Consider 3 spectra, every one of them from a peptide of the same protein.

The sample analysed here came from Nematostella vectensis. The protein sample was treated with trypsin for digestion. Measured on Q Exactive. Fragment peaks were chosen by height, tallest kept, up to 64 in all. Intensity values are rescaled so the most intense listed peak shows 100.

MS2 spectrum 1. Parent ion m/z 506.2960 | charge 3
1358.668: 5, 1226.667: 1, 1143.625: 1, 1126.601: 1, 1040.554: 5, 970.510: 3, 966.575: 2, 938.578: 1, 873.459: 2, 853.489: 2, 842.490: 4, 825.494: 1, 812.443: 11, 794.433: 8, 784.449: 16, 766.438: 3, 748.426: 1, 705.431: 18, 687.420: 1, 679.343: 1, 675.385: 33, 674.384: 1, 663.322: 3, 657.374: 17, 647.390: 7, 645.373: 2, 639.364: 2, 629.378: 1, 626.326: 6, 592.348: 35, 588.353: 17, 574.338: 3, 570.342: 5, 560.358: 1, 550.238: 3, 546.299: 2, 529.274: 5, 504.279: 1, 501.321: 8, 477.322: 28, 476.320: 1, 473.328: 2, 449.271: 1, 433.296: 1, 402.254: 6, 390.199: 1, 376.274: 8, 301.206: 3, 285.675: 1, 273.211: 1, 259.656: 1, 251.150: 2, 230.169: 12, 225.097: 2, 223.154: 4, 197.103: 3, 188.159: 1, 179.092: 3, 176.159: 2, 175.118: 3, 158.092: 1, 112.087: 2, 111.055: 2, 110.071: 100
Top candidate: (tmt)-ATVSSHIDTK(tmt) (prob. 99%)
Fragment annotation: Imm-H at 110.07, internal SH-CO at 197.10, internal HI-CO at 223.15, internal SH at 225.10, cleaved tag at 230.17, internal HI at 251.15, a1 at 273.21, b1 at 301.21, y1 at 376.27, b2 at 402.25, a3 at 473.33, y2 at 477.32, b3 at 501.32, a4 at 560.36, b4-H2O at 570.34, y3-H2O at 574.34, b4 at 588.35, y3 at 592.35, a5 at 647.39, b5-H2O at 657.37, b5 at 675.39, y4-H2O at 687.42, y4 at 705.43, a6 at 784.45, b6-H2O at 794.43, b6 at 812.44, y5 at 842.49, b8 at 1040.55

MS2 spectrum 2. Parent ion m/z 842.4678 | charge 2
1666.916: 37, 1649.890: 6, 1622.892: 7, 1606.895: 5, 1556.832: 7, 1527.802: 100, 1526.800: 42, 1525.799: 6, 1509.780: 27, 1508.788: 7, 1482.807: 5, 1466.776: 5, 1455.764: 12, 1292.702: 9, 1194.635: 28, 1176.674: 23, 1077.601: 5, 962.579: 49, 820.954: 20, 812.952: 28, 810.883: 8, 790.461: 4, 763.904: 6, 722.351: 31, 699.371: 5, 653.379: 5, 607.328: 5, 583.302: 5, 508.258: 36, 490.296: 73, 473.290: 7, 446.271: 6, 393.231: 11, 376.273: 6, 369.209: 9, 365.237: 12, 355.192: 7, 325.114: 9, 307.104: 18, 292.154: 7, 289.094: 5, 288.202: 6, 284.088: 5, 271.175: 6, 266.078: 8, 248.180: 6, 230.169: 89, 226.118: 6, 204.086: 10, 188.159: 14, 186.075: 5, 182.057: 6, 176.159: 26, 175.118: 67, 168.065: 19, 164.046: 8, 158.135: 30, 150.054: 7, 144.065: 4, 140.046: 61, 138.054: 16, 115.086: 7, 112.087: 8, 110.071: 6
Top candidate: (tmt)-YDVDK(tmt)DTTLR (prob. 99%)
Fragment annotation: Imm-R-NH3 at 112.09, y1 at 175.12, cleaved tag at 230.17, y2-NH3 at 271.18, y2 at 288.20, a1 at 365.24, b1 at 393.23, y4 at 490.30, b2 at 508.26, b3 at 607.33, b4 at 722.35, y6 at 962.58, y7 at 1077.60, y8 at 1176.67, b6 at 1194.64

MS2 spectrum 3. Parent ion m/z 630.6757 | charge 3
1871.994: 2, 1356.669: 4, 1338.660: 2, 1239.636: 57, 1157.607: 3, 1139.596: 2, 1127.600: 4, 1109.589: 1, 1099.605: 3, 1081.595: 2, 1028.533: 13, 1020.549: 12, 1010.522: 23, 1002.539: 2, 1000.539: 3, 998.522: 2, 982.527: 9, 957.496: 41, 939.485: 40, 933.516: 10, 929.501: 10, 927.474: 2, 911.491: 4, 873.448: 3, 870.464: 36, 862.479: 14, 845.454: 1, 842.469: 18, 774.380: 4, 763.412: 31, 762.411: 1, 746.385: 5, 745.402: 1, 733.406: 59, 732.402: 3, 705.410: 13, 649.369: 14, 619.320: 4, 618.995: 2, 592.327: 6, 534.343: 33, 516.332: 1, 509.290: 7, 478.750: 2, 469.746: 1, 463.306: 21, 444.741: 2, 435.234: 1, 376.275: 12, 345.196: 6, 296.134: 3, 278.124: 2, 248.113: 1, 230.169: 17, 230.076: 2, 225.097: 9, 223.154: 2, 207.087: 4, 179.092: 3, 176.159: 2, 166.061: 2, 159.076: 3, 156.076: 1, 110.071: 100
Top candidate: (tmt)-DFQIHSAVNDASK(tmt) (prob. 99%)
Fragment annotation: Imm-H at 110.07, internal SA at 159.08, internal HS-H2O at 207.09, y2-H2O^2 at 223.15, internal HS at 225.10, internal ND at 230.08, cleaved tag at 230.17, internal HSA-H2O at 278.12, internal HSA at 296.13, b1 at 345.20, y1 at 376.28, y2 at 463.31, y3-H2O at 516.33, y3 at 534.34, a3 at 592.33, y4 at 649.37, a4 at 705.41, b4 at 733.41, y5-H2O at 745.40, y5-NH3 at 746.39, y5 at 763.41, a5 at 842.47, y6-NH3 at 845.45, y6 at 862.48, b5 at 870.46, a6 at 929.50, y7 at 933.52, b6-H2O at 939.49, b6 at 957.50, a7 at 1000.54, y8-H2O at 1002.54, b7-H2O at 1010.52, y8 at 1020.55, b7 at 1028.53, a8 at 1099.61, b8-H2O at 1109.59, b8 at 1127.60, y9-H2O at 1139.60, y9 at 1157.61, b10-H2O at 1338.66, b10 at 1356.67

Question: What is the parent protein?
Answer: Voltage-dependent anion-selective channel protein 2 (NEMVEDRAFT_v1g194326, A7SWS9).

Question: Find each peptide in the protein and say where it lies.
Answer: DFQIHSAVNDASK (178-190), YDVDKDTTLR (226-235), ATVSSHIDTK (258-267).

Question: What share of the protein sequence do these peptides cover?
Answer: Of 284 residues, they cover 33 (12%).